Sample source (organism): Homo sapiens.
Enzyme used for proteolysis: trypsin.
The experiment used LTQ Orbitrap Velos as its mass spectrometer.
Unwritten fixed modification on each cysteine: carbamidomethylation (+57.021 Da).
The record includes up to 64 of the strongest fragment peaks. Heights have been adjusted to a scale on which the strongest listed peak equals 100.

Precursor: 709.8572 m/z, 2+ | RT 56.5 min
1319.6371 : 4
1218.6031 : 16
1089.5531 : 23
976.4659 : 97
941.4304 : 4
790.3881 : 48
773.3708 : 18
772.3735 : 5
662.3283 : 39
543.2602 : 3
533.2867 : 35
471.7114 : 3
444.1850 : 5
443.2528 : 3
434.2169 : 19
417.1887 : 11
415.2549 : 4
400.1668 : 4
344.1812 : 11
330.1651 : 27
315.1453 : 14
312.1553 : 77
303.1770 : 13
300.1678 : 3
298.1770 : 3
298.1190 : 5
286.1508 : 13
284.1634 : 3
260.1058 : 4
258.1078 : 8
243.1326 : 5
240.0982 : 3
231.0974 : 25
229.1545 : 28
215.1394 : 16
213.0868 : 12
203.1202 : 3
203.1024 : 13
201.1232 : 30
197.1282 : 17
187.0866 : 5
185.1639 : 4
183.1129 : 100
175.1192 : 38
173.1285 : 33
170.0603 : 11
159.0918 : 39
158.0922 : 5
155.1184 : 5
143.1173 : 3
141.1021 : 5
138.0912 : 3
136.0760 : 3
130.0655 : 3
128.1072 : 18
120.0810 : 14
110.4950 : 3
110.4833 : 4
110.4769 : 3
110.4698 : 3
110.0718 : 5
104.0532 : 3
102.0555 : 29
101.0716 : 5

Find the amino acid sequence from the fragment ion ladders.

The 2+ precursor ion, m/z 709.8572, has neutral mass 1417.700 Da.

y ladder from the C-terminus, baseline water + proton = 19.018:
y1 175.1192: +156.1014 = R
y2 303.1770: +128.0578 = Q
y3 434.2169: +131.0399 = M
y4 533.2867: +99.0698 = V
y5 662.3283: +129.0416 = E
y6 790.3881: +128.0598 = Q
y7 976.4659: +186.0778 = W
y8 1089.5531: +113.0872 = L/I
y9 1218.6031: +129.0500 = E
y10 1319.6371: +101.0340 = T
From the last y ion up to MH+: 99.07 = V

b series (read from the N-terminus; start 1.007, a proton):
b2 201.1232: +200.1159 = maybe L/I + S, or T + V; order not shown
b3 330.1651: +129.0419 = E
b4 443.2528: +113.0877 = L/I

Assigned peptide VTEIWQEVMQR, theoretical mass 1417.702 Da. The ladders do not distinguish L from I.

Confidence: almost certain, 99%
Marked peaks:
immonium Q 101.0716
immonium E 102.0555
immonium M 104.0532
y1-NH3 158.0922
immonium W 159.0918
a2 173.1285
y1 175.1192
b2-H2O 183.1129
b2 201.1232
int(TE-CO) 203.1024
int(TE-H2O) 213.0868
int(EI-CO) 215.1394
int(TE) 231.0974
int(QE-H2O) 240.0982
int(EI) 243.1326
int(QE) 258.1078
int(MQ) 260.1058
y2-NH3 286.1508
int(IW) 300.1678
y2 303.1770
b3-H2O 312.1553
int(WQ) 315.1453
b3 330.1651
int(TEI) 344.1812
a4 415.2549
y3-NH3 417.1887
y3 434.2169
b4 443.2528
int(WQE) 444.1850
y4 533.2867
y5 662.3283
y6-H2O 772.3735
y6 790.3881
y7 976.4659
y8 1089.5531
y9 1218.6031
y10 1319.6371